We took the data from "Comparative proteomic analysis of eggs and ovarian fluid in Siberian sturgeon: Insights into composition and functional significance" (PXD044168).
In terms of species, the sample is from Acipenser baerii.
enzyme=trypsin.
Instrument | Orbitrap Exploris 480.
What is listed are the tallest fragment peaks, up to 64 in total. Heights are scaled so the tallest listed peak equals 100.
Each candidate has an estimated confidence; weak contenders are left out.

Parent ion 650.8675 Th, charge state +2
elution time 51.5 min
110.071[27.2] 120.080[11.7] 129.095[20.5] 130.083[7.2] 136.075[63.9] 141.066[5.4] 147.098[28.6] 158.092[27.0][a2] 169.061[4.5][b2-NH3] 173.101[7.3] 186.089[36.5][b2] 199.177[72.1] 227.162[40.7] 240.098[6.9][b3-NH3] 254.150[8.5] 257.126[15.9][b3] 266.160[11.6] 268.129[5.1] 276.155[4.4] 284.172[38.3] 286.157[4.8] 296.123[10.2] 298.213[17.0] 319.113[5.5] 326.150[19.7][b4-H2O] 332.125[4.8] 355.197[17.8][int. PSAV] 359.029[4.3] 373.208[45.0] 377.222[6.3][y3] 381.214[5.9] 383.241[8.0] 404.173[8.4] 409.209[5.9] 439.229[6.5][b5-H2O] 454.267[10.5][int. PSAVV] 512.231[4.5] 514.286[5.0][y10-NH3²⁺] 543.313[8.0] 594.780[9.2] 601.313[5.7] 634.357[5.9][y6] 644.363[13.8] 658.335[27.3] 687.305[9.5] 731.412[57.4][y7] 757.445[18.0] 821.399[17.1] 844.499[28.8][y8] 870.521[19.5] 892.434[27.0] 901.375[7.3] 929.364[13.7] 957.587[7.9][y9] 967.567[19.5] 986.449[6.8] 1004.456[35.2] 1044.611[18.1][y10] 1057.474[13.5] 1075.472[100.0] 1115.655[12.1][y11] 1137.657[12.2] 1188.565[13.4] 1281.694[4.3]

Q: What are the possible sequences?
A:
* NAASILPSAVVMK - near certain

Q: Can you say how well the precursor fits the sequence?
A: The calculated value is m/z 650.8683, and the resulting error is -1.2 ppm.

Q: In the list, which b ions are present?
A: b2 and b3.

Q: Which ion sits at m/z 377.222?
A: m/z 377.222, ion y3, the last 3 residues (VMK), charge 1+.

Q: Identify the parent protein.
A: Vitellogenin (EOD39_13742, A0A662YPA3, Acipenser ruthenus), residues 591 to 603; the same sequence is also encoded elsewhere (other genes: 3).